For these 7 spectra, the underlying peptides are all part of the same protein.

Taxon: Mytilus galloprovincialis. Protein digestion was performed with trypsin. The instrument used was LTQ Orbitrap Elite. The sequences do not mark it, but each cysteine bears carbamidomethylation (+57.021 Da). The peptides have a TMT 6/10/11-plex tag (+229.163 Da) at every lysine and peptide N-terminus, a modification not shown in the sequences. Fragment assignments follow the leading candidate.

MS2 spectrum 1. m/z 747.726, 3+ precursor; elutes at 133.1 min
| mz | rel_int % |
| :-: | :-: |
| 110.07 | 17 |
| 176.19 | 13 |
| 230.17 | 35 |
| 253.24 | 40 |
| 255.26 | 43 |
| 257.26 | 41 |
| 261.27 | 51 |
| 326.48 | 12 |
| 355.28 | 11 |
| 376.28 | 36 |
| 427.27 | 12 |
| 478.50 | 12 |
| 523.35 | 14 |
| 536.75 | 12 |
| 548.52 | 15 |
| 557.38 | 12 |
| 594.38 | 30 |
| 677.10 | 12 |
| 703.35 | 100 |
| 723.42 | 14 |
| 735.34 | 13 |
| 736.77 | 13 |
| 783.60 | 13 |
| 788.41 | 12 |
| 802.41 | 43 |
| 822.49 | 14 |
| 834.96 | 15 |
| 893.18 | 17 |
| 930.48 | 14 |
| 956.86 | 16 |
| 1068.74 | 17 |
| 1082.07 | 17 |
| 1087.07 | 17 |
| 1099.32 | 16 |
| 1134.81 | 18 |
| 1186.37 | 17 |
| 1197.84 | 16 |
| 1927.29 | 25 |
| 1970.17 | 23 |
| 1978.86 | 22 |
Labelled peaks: 230.17 -> intact tag | 376.28 -> y1+ | 523.35 -> y2+ | 594.38 -> y3+ | 703.35 -> b4+ | 723.42 -> y4+ | 802.41 -> b5+ | 822.49 -> y5+ | 930.48 -> b6+
Putative peptide: ETENVQSSSEVVEAFK
Match confidence: 99%

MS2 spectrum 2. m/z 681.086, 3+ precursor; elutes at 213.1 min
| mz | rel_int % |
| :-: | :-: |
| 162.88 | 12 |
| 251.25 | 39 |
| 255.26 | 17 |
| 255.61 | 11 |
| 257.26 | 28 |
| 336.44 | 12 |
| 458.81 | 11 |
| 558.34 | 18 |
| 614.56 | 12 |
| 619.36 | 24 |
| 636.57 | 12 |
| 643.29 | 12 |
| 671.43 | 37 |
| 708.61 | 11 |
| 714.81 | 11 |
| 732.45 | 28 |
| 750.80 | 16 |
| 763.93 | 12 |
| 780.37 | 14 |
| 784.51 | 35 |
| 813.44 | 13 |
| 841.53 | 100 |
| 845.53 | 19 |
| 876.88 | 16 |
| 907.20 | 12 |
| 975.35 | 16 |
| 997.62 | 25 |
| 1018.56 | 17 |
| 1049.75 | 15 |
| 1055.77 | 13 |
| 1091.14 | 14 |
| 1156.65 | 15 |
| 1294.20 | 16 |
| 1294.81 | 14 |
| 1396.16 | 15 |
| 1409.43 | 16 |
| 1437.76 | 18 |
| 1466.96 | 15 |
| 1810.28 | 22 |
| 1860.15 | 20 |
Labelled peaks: 558.34 -> b3+ | 619.36 -> y3+ | 671.43 -> b4+ | 732.45 -> y4+ | 784.51 -> b5+ | 841.53 -> b6+ | 845.53 -> y5+ | 997.62 -> b8+
Putative peptide: LQSLLGVGQALIDQK
Match confidence: 99%

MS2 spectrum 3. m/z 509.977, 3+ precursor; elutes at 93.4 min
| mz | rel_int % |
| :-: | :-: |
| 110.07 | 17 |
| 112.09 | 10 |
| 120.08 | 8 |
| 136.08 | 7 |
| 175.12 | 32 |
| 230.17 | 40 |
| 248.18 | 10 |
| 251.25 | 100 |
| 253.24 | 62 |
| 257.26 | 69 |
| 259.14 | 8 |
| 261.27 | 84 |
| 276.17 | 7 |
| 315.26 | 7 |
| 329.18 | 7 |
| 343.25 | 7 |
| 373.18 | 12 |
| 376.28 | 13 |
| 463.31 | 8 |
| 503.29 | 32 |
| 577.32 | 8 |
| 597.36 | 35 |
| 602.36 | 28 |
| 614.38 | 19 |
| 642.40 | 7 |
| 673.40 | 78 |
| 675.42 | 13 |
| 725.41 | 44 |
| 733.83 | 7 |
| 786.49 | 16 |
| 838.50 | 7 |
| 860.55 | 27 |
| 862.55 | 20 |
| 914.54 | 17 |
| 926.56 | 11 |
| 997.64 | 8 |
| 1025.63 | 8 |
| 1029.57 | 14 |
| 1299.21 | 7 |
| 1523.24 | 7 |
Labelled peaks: 112.09 -> imm. R-NH3 | 175.12 -> y1+ | 230.17 -> intact tag | 259.14 -> y2-NH3+ | 276.17 -> y2+ | 315.26 -> a1+ | 329.18 -> internal-LNT | 343.25 -> b1+ | 373.18 -> y3-NH3+ | 503.29 -> y4+ | 597.36 -> b3-NH3+ | 602.36 -> y5+ | 614.38 -> b3+ | 673.40 -> y6+ | 725.41 -> b4-NH3+ | 786.49 -> y7+ | 838.50 -> b5-NH3+ | 914.54 -> y8+ | 926.56 -> b6+ | 997.64 -> a7+ | 1025.63 -> b7+ | 1029.57 -> y9+
Putative peptide: IRDQIAVLNTR
Match confidence: 99%

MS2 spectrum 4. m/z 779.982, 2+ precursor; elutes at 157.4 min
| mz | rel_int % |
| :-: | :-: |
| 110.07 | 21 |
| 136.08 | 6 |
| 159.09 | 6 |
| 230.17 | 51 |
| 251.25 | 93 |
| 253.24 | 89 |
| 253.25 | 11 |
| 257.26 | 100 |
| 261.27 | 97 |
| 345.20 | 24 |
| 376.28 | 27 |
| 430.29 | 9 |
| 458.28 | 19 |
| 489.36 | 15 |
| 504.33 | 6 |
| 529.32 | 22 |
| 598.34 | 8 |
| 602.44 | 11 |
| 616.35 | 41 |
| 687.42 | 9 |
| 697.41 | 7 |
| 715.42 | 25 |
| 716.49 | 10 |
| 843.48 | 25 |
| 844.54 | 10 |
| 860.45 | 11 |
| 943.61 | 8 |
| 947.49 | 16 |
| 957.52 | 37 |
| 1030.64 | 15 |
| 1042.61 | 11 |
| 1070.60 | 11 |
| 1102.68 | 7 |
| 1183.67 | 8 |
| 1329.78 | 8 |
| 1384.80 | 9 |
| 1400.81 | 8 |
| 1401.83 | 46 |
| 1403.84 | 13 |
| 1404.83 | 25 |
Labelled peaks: 230.17 -> intact tag | 345.20 -> b1+ | 376.28 -> y1+ | 430.29 -> a2+ | 458.28 -> b2+ | 489.36 -> y2+ | 529.32 -> b3+ | 598.34 -> b4-H2O+ | 602.44 -> y3+ | 616.35 -> b4+ | 687.42 -> a5+ | 697.41 -> b5-H2O+ | 715.42 -> b5+ | 716.49 -> y4+ | 843.48 -> b6+ | 844.54 -> y5+ | 943.61 -> y6+ | 957.52 -> b7+ | 1030.64 -> y7+ | 1042.61 -> a8+ | 1070.60 -> b8+
Putative peptide: DLASVQNLLK
Match confidence: 99%

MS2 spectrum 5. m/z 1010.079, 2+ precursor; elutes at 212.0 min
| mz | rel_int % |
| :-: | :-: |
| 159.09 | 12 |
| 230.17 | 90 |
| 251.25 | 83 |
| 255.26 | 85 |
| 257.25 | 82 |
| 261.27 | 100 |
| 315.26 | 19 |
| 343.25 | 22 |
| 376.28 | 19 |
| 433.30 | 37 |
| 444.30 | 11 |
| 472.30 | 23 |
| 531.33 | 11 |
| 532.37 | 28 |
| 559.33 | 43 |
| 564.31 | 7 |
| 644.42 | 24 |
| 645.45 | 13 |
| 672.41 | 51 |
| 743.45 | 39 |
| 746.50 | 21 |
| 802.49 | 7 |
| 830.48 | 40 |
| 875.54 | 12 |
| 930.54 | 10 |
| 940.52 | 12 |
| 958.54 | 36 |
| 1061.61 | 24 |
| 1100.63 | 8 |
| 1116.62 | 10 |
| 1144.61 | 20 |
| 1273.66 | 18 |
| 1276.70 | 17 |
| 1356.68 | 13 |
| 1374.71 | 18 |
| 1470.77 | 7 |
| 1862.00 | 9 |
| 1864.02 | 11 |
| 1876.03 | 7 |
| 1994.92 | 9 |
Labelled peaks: 159.09 -> imm. W | 230.17 -> intact tag | 315.26 -> a1+ | 343.25 -> b1+ | 376.28 -> y1+ | 433.30 -> y2+ | 444.30 -> a2+ | 472.30 -> b2+ | 531.33 -> a3+ | 532.37 -> y3+ | 559.33 -> b3+ | 644.42 -> a4+ | 645.45 -> y4+ | 672.41 -> b4+ | 743.45 -> b5+ | 746.50 -> y5+ | 802.49 -> a6+ | 830.48 -> b6+ | 875.54 -> y6+ | 930.54 -> a7+ | 940.52 -> b7-H2O+ | 958.54 -> b7+ | 1061.61 -> y7+ | 1116.62 -> a8+ | 1144.61 -> b8+ | 1273.66 -> b9+ | 1276.70 -> y9+ | 1356.68 -> b10-H2O+ | 1374.71 -> b10+ | 1470.77 -> b11-NH3+
Putative peptide: LESLASQWETLVGK
Match confidence: 99%

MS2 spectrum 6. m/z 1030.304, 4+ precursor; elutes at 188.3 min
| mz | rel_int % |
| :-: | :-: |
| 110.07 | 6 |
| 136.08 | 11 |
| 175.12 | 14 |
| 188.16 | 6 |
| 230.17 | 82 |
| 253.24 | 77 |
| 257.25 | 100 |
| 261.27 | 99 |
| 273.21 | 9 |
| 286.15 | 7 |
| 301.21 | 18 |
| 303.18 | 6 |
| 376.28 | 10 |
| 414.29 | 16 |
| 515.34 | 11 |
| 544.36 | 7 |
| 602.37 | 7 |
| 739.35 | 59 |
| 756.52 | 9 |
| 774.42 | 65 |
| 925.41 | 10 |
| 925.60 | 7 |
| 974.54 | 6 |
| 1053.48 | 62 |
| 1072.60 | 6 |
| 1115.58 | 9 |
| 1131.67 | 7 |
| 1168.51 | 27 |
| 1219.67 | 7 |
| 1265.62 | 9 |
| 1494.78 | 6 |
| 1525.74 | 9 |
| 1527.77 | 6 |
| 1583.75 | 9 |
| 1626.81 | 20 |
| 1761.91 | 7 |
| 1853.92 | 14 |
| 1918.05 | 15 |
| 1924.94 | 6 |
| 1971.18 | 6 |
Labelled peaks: 136.08 -> imm. Y | 175.12 -> y1+ | 230.17 -> intact tag | 273.21 -> a1+ | 286.15 -> y2-NH3+ | 301.21 -> b1+ | 303.18 -> y2+ | 414.29 -> b2+ | 515.34 -> b3+ | 602.37 -> b4+ | 739.35 -> y5+ | 774.42 -> b6+ | 925.41 -> y7+ | 1053.48 -> y8+ | 1115.58 -> y24+++ | 1131.67 -> b7+ | 1168.51 -> y9+ | 1525.74 -> y10+ | 1626.81 -> y11+ | 1853.92 -> y13+ | 1918.05 -> b14+ | 1924.94 -> y14+
Putative peptide: ALTSGDKPFITAQELYANLTKDQADYCIQR
Match confidence: 99%

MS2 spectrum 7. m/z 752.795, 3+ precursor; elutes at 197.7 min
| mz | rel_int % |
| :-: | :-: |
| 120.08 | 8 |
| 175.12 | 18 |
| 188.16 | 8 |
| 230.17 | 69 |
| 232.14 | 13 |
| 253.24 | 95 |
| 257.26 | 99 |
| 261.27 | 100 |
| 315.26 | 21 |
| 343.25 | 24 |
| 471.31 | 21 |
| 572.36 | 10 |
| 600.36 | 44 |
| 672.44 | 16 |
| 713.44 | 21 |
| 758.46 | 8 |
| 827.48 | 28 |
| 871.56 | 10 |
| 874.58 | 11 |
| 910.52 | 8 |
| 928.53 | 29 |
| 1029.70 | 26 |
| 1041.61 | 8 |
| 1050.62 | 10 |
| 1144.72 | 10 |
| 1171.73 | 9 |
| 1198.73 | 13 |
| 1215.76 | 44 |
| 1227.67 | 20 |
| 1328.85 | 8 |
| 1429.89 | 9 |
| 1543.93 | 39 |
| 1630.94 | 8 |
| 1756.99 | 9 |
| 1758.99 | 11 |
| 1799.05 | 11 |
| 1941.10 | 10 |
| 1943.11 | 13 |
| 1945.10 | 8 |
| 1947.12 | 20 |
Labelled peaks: 175.12 -> y1+ | 230.17 -> intact tag | 232.14 -> y2+ | 315.26 -> a1+ | 343.25 -> b1+ | 471.31 -> b2+ | 572.36 -> a3+ | 600.36 -> b3+ | 672.44 -> y6+ | 713.44 -> b4+ | 827.48 -> b5+ | 910.52 -> b6-H2O+ | 928.53 -> b6+ | 1029.70 -> y7+ | 1041.61 -> b7+ | 1144.72 -> y8+ | 1198.73 -> y9-NH3+ | 1215.76 -> y9+ | 1227.67 -> b9+ | 1328.85 -> y10+ | 1429.89 -> y11+ | 1543.93 -> y12+ | 1799.05 -> b12+
Putative peptide: LQELNTIADKLTILGR
Match confidence: 99%

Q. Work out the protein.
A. Spectrin alpha (MGAL_10B045158, A0A8B6D810).